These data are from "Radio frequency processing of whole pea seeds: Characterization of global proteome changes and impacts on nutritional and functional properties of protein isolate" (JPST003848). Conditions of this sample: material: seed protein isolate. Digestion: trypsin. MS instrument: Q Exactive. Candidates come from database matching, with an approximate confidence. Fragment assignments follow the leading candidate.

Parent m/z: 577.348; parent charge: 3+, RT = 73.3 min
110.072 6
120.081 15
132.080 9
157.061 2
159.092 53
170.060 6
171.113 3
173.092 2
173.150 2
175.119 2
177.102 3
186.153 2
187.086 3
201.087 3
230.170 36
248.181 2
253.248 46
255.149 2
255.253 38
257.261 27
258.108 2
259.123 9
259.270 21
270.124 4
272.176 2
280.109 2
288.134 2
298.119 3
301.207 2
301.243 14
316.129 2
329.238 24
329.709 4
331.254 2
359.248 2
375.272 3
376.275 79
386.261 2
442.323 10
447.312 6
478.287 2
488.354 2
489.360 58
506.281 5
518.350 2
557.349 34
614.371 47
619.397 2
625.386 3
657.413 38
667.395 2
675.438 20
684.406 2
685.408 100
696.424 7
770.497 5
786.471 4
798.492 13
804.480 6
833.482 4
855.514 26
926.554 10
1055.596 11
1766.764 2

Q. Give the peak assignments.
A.
376.275,y_1
489.360,y_2
675.438,y_3
804.480,y_4
329.238,b_1
442.323,b_2
557.349,b_3
614.371,b_4
685.408,b_5
798.492,b_6
855.514,b_7
926.554,b_8
1055.596,b_9
359.248,y_1-NH3
329.709,y_3-NH3^2
786.471,y_4-H2O
667.395,b_5-H2O
301.243,a_1
657.413,a_5
770.497,a_6
171.113,internal IG
173.092,internal AE-CO
201.087,internal AE
258.108,internal GAE
288.134,internal EW-CO
298.119,internal EW-H2O
316.129,internal EW
159.092,Imm-W
230.170,tag ion

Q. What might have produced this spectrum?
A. (+229.16)-VIDGAIGAEWLK(+229.16), 0.99
Probable co-eluting peptide: (+229.16)-APVQAHFGELDNFVGFSDVTAAK(+229.16) (5+), giving y_2 447.312, y_3 518.350, y_4 619.397, b_4 625.386, b_5 696.424, b_6 833.482